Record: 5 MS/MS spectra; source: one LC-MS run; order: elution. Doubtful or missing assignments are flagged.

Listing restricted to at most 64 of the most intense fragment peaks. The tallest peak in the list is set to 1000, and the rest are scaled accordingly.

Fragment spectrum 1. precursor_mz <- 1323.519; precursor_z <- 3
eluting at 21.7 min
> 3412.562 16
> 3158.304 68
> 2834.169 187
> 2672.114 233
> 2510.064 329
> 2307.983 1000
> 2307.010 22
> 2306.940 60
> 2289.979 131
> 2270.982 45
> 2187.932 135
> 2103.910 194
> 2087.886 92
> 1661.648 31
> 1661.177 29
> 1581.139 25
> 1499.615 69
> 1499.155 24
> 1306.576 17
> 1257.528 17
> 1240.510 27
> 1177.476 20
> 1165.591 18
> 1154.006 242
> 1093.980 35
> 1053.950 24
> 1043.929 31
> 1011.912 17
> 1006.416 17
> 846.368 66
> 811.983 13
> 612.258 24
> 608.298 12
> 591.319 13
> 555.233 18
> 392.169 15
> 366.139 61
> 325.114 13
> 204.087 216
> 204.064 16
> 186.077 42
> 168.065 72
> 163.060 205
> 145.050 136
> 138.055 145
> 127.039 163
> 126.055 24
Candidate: VWQGHAN(+1864.63)ASFC(+57.02)PHGYGC(+57.02)R
Certainty: highly likely, 90%
Calculated monoisotopic mass: 3967.5293 Da
Cleavages seen: 7 of 17
Fragment ions: 138.055 is oxonium HexNAc fragment, 168.065 is oxonium HexNAc-2H2O, 186.077 is oxonium HexNAc-H2O, 204.087 is oxonium HexNAc, 366.139 is oxonium HexHexNAc, 392.169 is y3, 555.233 is y4, 608.298 is b5, 612.258 is y5, 846.368 is y7, 1006.416 is y8, 1154.006 is Y1++, 1240.510 is y10, 2103.910 is Y0, 2307.010 is Y1, 2510.064 is Y2, 2672.114 is Y3, 2834.169 is Y4

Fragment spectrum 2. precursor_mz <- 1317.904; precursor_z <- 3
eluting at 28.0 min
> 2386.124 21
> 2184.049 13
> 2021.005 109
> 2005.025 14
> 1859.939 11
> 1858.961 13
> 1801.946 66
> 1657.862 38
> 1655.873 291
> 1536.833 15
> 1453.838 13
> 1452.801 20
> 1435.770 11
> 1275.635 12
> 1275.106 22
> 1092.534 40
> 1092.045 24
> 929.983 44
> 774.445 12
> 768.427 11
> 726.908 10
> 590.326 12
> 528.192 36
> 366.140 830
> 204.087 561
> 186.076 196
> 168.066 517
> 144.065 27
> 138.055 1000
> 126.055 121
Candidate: no confident match

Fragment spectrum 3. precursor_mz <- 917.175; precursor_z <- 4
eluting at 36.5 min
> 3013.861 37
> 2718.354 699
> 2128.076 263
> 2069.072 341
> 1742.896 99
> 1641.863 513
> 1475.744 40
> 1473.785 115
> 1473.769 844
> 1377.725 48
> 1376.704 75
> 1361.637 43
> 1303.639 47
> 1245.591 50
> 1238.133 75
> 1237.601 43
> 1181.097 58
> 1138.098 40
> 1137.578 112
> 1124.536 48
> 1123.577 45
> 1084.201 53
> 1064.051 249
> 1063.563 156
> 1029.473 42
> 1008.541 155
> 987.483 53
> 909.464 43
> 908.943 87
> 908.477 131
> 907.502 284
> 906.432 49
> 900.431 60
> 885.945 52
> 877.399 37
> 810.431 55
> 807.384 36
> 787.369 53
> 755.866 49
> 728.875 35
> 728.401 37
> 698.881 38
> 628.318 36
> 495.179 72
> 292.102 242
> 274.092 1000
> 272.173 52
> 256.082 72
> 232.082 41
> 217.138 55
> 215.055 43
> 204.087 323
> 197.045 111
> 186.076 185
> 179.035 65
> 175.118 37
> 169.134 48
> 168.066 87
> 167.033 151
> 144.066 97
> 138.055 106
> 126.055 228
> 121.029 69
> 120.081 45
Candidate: IMNSFGPSAATPAPPGVDTPPPSRPEK + O-linked sugar of composition HexNAc1Hex1NeuAc2 (+947.323 Da) (site open)
Certainty: highly likely, 90%
Fragment ions: 120.081 is imm F, 138.055 is oxonium HexNAc fragment, 144.066 is oxonium HexNAc fragment, 168.066 is oxonium HexNAc-2H2O, 186.076 is oxonium HexNAc-H2O, 204.087 is oxonium HexNAc, 217.138 is a2, 274.092 is oxonium NeuAc-H2O, 292.102 is oxonium NeuAc, 728.875 is y14-NH3++, 810.431 is y7, 907.502 is y8, 1008.541 is y9, 1063.563 is y22++, 1123.577 is y10, 1237.601 is y25++, 1245.591 is b13, 1376.704 is y13, 1473.769 is y14, 1641.863 is y16, 1742.896 is y17, 2069.072 is y21, 2718.354 is Y0

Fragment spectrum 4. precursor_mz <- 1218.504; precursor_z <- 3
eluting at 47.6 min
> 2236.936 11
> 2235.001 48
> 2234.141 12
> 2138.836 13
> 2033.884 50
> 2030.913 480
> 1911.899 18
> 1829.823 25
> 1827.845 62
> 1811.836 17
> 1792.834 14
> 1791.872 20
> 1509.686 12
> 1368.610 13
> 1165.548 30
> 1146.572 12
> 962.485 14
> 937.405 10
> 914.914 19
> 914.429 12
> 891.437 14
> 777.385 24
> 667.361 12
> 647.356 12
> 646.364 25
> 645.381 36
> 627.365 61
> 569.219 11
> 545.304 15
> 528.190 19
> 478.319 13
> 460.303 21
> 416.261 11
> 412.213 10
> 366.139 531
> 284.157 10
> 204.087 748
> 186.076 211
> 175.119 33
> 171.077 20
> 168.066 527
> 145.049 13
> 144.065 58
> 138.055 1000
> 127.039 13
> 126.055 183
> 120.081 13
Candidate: GTFTDC(+57.02)ALAN(+1825.66)MTEQIR
Certainty: highly likely, 90%
Calculated monoisotopic mass: 3652.4901 Da
Cleavages seen: 8 of 15
Fragment ions: 120.081 is imm F, 138.055 is oxonium HexNAc fragment, 144.065 is oxonium HexNAc fragment, 168.066 is oxonium HexNAc-2H2O, 175.119 is y1, 186.076 is oxonium HexNAc-H2O, 204.087 is oxonium HexNAc, 366.139 is oxonium HexHexNAc, 416.261 is y3, 528.190 is oxonium Hex2HexNAc, 545.304 is y4, 646.364 is y5, 777.385 is y6, 891.437 is y7, 914.429 is Y0++, 937.405 is b9, 962.485 is y8, 1146.572 is y10, 1827.845 is Y0, 2030.913 is Y1

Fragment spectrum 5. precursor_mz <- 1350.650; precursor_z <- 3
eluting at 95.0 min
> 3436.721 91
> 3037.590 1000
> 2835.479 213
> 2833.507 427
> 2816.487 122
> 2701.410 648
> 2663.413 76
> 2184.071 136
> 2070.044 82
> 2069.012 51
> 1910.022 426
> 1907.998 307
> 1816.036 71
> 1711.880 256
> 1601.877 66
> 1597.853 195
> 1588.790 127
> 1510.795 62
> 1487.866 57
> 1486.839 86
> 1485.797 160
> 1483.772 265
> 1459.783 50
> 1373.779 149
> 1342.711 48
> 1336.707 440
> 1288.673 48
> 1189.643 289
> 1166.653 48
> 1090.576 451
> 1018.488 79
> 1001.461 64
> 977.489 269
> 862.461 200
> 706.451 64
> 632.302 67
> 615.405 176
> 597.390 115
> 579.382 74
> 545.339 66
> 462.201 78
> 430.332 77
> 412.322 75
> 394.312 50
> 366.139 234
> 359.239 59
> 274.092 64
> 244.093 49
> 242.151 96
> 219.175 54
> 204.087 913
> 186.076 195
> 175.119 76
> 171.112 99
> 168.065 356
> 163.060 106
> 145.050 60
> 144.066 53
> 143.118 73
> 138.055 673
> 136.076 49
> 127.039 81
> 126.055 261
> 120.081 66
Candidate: none found

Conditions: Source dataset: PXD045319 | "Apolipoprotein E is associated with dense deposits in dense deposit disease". Sample organism: Homo sapiens. The sample: material: laser-microdissected glomeruli (FFPE kidney biopsy). Proteins were cut into peptides with trypsin.